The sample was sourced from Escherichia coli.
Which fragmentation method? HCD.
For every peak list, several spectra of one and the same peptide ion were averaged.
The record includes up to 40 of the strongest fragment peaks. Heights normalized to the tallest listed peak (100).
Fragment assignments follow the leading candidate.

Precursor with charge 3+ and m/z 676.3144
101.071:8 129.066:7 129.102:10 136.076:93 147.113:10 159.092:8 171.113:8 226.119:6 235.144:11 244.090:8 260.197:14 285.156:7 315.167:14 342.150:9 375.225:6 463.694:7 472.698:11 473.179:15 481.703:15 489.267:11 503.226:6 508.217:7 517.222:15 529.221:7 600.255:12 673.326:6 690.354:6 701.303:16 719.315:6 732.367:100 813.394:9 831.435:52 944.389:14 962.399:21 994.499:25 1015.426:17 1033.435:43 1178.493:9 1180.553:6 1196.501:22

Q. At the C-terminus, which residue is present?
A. K, that is, lysine.

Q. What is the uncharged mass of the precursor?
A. 2025.921 Da, found by subtracting 1.00728 from the m/z and multiplying the difference by 3.

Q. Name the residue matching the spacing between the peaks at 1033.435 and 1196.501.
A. They sit 163.066 apart, and that matches tyrosine (Y) (residue mass 163.063).

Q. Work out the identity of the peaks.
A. 147.113 y1 | 260.197 y2 | 375.225 y3 | 489.267 y4 | 732.367 y6 | 831.435 y7 | 994.499 y8 | 1180.553 y10 | 719.315 b6 | 962.399 b8 | 481.703 b8^2+ | 1033.435 b9 | 517.222 b9^2+ | 1196.501 b10 | 129.102 y1-18 | 529.221 b4-18 | 600.255 b5-18 | 701.303 b6-18 | 944.389 b8-18 | 472.698 b8-18^2+ | 1015.426 b9-18 | 508.217 b9-18^2+ | 1178.493 b10-18 | 244.090 internal-QD | 473.179 internal-GWND | 101.071 Q immonium | 136.076 Y immonium | 159.092 W immonium

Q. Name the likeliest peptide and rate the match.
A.
1. EC[+57.0215]TRATQDAYVGWNDIK (prob. 99%)